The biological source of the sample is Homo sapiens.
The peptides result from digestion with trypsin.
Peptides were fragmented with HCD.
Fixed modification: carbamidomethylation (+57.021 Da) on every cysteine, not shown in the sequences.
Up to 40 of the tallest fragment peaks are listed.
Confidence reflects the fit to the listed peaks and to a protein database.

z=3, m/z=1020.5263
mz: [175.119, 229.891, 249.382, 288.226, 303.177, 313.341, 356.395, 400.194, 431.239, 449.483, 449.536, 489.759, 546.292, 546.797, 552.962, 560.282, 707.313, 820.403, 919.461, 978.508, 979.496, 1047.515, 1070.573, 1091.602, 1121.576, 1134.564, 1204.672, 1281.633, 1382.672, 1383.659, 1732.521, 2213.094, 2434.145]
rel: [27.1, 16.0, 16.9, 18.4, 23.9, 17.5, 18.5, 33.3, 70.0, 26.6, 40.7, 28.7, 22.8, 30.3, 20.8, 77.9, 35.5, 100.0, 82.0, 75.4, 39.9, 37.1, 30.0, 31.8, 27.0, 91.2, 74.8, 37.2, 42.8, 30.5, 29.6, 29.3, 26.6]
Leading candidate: ERNPPLAEALLSGSLETFSQVLM[Oxidation]EQQR [high, 99%]
Chemical formula: C131H215N37O45S; Calculated monoisotopic mass: 3058.5393 Da; Share of listed intensity explained: 70%; Taxon: Homo sapiens; Order not fixed by the main ion series: E1-N3, P4-A9, S12-E16
Fragment assignments:
y_1	175.119
y_2	303.177
b_3	400.194
y_3	431.239
b_9(2+)	489.759
b_10(2+)	546.292
b_10(2+) 13C	546.797
y_4	560.282
y_5	707.313
y_6	820.403
y_7	919.461
b_9	978.508
y_8	1047.515
b_10	1091.602
y_9	1134.564
b_11	1204.672
y_10	1281.633
y_11	1382.672